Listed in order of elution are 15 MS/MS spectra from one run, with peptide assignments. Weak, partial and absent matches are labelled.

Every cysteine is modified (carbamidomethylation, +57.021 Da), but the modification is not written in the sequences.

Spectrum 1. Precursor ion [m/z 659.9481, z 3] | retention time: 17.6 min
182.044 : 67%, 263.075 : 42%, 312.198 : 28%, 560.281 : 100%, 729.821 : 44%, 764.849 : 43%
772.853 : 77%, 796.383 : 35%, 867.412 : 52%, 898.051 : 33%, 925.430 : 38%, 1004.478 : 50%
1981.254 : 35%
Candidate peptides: {"DM[Oxidation]GNPSNNQHAMNNVYR": "90%"}
Molecular formula: C78H120N28O29S2 | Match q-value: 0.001
Annotation: {"263.075": "b2", "772.853": "y13^2+", "796.383": "y6", "867.412": "y7", "1004.478": "y8"}

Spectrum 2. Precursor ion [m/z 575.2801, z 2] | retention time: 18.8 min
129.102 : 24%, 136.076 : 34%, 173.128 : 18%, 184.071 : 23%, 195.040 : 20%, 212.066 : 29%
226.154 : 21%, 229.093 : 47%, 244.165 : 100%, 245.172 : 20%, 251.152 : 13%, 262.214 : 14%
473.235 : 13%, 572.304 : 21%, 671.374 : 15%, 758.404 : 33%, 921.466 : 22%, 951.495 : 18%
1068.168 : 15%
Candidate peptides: {"NNYSVVNDPK": "99%"}
Molecular formula: C49H76N14O18 | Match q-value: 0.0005
Annotation: {"129.102": "y1-H2O", "136.076": "imm. Y", "212.066": "b2-NH3", "226.154": "y2-H2O", "229.093": "b2", "244.165": "y2", "473.235": "y4", "572.304": "y5", "671.374": "y6", "758.404": "y7", "921.466": "y8"}

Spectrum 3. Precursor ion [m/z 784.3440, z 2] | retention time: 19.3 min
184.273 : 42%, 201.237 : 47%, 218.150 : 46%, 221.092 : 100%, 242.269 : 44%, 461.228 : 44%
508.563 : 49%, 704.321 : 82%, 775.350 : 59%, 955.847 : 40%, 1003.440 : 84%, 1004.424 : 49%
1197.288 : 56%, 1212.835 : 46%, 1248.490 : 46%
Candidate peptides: {"YGVNMNNANENEAK": "90%"}
Molecular formula: C63H98N20O25S | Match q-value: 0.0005
Annotation: {"218.150": "y2", "221.092": "b2", "461.228": "y4", "704.321": "y6", "775.350": "y7", "1003.440": "y9"}

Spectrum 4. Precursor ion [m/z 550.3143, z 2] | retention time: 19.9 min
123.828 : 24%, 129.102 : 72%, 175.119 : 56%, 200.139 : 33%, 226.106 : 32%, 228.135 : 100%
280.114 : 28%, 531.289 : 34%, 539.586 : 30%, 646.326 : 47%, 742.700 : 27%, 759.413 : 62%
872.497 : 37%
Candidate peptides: {"INIIDNNKR": "99%"}
Molecular formula: C46H82N16O15 | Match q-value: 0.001
Annotation: {"175.119": "y1", "200.139": "a2", "228.135": "b2", "646.326": "y5", "759.413": "y6", "872.497": "y7"}

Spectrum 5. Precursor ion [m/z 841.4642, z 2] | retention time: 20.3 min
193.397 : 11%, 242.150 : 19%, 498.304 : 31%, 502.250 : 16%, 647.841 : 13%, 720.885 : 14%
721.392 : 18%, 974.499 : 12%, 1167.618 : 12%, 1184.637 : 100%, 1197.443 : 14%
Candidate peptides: {"LQKQPLTSPGSVSPSR": "60%"}
Annotation: {"242.150": "b2", "498.304": "b4", "647.841": "y13-H2O^2+", "720.885": "y14^2+", "721.392": "y14^2+ isotope", "974.499": "y10", "1167.618": "y12-NH3", "1184.637": "y12"}

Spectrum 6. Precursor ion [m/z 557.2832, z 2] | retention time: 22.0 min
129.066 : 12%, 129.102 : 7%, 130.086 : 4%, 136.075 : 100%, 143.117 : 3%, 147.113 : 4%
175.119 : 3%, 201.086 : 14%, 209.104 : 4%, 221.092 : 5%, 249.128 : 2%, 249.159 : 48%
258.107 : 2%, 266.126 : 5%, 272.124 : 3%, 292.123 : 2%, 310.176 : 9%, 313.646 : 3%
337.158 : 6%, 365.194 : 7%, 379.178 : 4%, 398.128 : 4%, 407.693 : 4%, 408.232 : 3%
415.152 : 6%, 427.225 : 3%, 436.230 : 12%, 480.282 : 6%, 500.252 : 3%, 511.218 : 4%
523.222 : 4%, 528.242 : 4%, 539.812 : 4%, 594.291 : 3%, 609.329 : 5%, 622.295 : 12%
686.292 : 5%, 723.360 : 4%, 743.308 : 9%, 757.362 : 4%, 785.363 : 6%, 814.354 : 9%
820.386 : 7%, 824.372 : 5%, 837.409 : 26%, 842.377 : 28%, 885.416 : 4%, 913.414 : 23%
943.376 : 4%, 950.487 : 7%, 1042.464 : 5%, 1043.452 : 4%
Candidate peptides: {"YINNEGLYK": "99%"}
Molecular formula: C51H76N12O16 | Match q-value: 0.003
Annotation: {"129.102": "y1-H2O", "130.086": "y1-NH3", "136.075": "imm. Y", "147.113": "y1", "249.159": "a2", "310.176": "y2", "480.282": "y4", "609.329": "y5", "723.360": "y6", "820.386": "y7-NH3", "837.409": "y7", "950.487": "y8"}

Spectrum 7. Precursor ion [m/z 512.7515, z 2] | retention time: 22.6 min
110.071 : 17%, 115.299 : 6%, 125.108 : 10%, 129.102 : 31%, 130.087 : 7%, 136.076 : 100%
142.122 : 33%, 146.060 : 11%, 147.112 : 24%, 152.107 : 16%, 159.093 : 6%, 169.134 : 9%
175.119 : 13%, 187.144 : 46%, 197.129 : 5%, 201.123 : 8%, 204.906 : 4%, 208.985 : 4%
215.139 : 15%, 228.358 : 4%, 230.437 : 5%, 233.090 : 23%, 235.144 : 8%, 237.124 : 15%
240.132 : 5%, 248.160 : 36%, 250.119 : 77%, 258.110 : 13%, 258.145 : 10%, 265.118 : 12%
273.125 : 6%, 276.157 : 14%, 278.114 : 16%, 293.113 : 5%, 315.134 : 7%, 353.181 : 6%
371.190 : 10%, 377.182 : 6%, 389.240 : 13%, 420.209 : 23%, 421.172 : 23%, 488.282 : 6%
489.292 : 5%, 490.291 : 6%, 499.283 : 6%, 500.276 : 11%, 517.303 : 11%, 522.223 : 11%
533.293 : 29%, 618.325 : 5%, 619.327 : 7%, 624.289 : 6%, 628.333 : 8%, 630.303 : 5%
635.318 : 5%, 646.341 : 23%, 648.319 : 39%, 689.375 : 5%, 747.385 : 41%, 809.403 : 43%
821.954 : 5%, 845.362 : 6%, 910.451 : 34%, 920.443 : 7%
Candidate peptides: {"NYVDIGDTK": "99%"}
Molecular formula: C44H69N11O17 | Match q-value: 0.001
Annotation: {"129.102": "y1-H2O", "130.087": "y1-NH3", "136.076": "imm. Y", "147.112": "y1", "248.160": "y2", "250.119": "a2", "258.145": "y5-H2O^2+", "278.114": "b2", "377.182": "b3", "420.209": "y4", "533.293": "y5", "630.303": "y6-H2O", "648.319": "y6", "747.385": "y7", "910.451": "y8"}

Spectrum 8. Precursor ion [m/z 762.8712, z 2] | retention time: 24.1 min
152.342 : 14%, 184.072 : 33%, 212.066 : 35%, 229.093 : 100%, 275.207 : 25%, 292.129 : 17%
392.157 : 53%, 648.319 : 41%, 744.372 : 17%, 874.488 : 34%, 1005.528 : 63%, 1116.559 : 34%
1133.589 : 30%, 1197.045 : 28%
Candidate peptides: {"NNYQMIIEDEKK": "99%"}
Molecular formula: C65H105N17O23S | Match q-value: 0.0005
Annotation: {"212.066": "b2-NH3", "229.093": "b2", "275.207": "y2", "292.129": "internal YQ", "392.157": "b3", "648.319": "y5", "744.372": "y6-NH3", "874.488": "y7", "1005.528": "y8", "1116.559": "y9-NH3", "1133.589": "y9"}

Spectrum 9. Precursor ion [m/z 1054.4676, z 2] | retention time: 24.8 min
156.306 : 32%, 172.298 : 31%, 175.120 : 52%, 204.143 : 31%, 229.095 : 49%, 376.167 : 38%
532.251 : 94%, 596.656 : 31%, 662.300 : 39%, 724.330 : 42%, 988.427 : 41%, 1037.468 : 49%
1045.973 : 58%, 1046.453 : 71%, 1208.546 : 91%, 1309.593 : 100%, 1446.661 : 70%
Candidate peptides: {"NNFTNAHTGYLNNDMPER": "90%"}
Molecular formula: C88H130N28O31S | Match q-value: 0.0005
Annotation: {"175.120": "y1", "229.095": "b2", "376.167": "b3", "532.251": "y4", "662.300": "b6", "1045.973": "precursor-NH3^2+", "1208.546": "y10", "1309.593": "y11", "1446.661": "y12"}

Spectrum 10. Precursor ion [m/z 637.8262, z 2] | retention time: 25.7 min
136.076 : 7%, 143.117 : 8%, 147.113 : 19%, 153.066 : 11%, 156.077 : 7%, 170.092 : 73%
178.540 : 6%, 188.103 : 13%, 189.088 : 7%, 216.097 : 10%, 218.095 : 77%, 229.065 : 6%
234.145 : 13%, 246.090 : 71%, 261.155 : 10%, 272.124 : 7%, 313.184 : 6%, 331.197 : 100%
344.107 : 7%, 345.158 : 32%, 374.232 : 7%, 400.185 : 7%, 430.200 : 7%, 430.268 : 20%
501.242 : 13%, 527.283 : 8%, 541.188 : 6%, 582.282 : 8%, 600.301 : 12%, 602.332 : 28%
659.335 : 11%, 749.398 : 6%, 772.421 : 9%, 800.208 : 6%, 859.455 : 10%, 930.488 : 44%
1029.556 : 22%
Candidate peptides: {"NMVASINDVPSK": "99%"}
Molecular formula: C53H91N15O19S | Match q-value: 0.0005
Annotation: {"147.113": "y1", "218.095": "a2", "229.065": "b2-NH3", "234.145": "y2", "246.090": "b2", "313.184": "y3-H2O", "331.197": "y3", "345.158": "b3", "430.268": "y4", "527.283": "y5-H2O", "659.335": "y6", "772.421": "y7", "859.455": "y8", "930.488": "y9", "1029.556": "y10"}

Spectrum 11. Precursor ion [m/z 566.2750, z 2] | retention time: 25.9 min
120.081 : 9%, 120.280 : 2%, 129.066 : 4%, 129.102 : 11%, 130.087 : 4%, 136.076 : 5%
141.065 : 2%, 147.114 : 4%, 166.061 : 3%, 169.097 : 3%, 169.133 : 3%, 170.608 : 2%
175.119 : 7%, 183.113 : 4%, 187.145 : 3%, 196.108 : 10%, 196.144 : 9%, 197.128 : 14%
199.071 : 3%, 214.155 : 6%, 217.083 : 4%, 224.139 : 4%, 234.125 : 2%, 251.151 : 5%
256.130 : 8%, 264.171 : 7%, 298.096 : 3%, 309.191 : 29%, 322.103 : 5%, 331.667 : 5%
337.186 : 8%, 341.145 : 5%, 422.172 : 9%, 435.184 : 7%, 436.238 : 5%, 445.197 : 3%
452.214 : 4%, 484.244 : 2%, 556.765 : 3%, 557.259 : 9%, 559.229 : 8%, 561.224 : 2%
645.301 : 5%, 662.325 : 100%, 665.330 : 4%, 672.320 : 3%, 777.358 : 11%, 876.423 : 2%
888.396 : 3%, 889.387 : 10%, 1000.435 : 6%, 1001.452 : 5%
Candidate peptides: none found

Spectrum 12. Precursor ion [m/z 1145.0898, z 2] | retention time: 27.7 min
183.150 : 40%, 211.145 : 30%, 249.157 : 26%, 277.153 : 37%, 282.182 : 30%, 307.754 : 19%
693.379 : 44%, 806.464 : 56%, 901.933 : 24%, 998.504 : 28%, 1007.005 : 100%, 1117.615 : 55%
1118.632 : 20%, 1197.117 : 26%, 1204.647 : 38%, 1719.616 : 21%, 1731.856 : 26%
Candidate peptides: {"LYPIANGNNQSPVDIKTSETK": "90%"}
Molecular formula: C99H161N27O35 | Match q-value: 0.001
Annotation: {"183.150": "internal PI-CO", "211.145": "internal PI", "249.157": "a2", "277.153": "b2", "282.182": "internal PIA", "693.379": "y6", "806.464": "y7", "998.504": "y19-NH3^2+", "1007.005": "y19^2+", "1117.615": "y10", "1204.647": "y11", "1731.856": "y16"}

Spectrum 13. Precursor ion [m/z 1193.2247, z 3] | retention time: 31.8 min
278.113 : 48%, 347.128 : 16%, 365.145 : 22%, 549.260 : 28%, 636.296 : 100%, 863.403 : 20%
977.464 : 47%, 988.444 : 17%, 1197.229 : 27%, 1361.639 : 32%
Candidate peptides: {"YNSISNLNNAYNAAYNINTTGNNVNNISSNNSK": "60%"}
Annotation: {"278.113": "b2", "365.145": "b3", "549.260": "y5", "636.296": "y6", "977.464": "y9", "1361.639": "y13"}

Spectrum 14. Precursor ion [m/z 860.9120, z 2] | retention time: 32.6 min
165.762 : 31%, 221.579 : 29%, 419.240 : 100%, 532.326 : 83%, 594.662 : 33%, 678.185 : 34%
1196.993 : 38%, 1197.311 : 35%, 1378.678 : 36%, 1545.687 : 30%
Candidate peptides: {"VNENTDNSSIDIPFR": "60%"}
Annotation: {"419.240": "y3", "532.326": "y4", "1378.678": "y12"}

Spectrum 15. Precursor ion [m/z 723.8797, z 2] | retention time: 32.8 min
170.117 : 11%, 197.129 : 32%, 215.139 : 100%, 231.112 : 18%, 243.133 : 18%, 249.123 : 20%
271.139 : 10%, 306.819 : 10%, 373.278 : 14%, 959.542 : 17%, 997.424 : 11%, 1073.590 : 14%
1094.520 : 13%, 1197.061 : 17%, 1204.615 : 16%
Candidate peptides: {"EIMNTEENIILK": "90%"}
Molecular formula: C62H107N15O22S | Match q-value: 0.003
Annotation: {"215.139": "a2", "243.133": "b2", "373.278": "y3", "959.542": "y8", "1073.590": "y9", "1204.615": "y10"}

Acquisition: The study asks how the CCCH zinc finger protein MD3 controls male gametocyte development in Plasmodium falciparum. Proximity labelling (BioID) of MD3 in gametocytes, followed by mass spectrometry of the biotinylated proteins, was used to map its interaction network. Digest: trypsin. The peptide ions were fragmented by HCD.